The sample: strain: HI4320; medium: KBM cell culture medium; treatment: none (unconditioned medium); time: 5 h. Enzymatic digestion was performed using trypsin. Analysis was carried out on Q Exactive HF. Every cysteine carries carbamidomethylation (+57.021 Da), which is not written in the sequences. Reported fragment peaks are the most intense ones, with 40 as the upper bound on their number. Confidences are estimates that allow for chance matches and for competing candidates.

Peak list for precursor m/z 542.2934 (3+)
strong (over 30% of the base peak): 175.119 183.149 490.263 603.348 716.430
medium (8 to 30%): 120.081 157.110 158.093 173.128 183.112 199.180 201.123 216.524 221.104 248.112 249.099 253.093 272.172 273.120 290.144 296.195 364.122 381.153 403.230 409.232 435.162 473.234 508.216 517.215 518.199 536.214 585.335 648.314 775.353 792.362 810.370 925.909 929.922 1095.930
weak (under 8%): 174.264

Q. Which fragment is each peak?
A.
- y4, 490.263
- y1, 175.119
- y5, 603.348
- y6, 716.430
- internal LS-CO, 173.128
- y2-NH3, 273.120
- b8, 810.370
- y1-NH3, 158.093
- b2-NH3, 249.099
- b8-H2O, 792.362
- y4-NH3, 473.234
- internal LS, 201.123
- b4-NH3, 435.162
- b3-NH3, 364.122
- b5-NH3, 536.214
- y3, 403.230
- y2, 290.144
- internal HD, 253.093
- internal LS-H2O, 183.112
- b2-H2O, 248.112
- b6-H2O, 648.314
- y5-H2O, 585.335
- b3, 381.153
- y1-H2O, 157.110

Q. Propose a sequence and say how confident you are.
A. QHDATLSGVLLSLDR, confident

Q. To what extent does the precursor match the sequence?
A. Calculated m/z: 542.2933; error: +0.2 ppm.

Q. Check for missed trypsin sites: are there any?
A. None.

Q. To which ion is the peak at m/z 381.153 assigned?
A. m/z 381.153 is assigned as b3, that is, the first 3 residues (QHD), charge 1+.